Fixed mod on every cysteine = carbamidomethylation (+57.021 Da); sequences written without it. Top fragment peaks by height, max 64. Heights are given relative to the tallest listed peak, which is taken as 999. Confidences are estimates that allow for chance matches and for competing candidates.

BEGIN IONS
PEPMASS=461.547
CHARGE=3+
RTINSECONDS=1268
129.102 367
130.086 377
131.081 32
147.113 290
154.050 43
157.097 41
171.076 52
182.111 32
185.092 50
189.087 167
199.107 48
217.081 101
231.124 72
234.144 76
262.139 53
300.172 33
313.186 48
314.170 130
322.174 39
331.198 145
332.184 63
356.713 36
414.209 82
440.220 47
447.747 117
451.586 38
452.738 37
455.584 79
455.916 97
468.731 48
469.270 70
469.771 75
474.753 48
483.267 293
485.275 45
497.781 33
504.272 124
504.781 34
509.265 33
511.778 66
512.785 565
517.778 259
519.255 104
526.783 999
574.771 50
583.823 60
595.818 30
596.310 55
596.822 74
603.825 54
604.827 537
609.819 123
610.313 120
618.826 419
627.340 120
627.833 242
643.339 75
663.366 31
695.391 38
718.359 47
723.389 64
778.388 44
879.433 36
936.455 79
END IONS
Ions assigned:
m/z 147.113: y1
m/z 663.366: y5
m/z 332.184: y5 2+
m/z 778.388: y6
m/z 879.433: y7
m/z 440.220: y7 2+
m/z 936.455: y8
m/z 468.731: y8 2+
m/z 519.255: y9 2+
m/z 217.081: b2
m/z 129.102: y1-H2O
m/z 130.086: y1-NH3
m/z 574.771: y10-H2O 2+
m/z 189.087: a2
Suggested sequence: SEETGTDLRSCK - almost certain, 99%
Mods: only the fixed ones | Elemental formula: C53H91N17O24S | Intensity explained: 23% | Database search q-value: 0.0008 | Species: Trichoplusia ni | Measured neutral mass: 1381.619 Da | Order not fixed by the main ion series: S1-E2, L8-C11

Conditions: Sampled organism(s): Trichoplusia ni. Recorded for this sample: strain: High Five cells; material: purified recombinant human UBR4/KCMF1/CALM1 complex with copurified insect proteins; extract: HisTrap affinity and size-exclusion purification. Protein cleavage by trypsin. The instrument was Orbitrap Exploris 480, and the fragmentation method was HCD.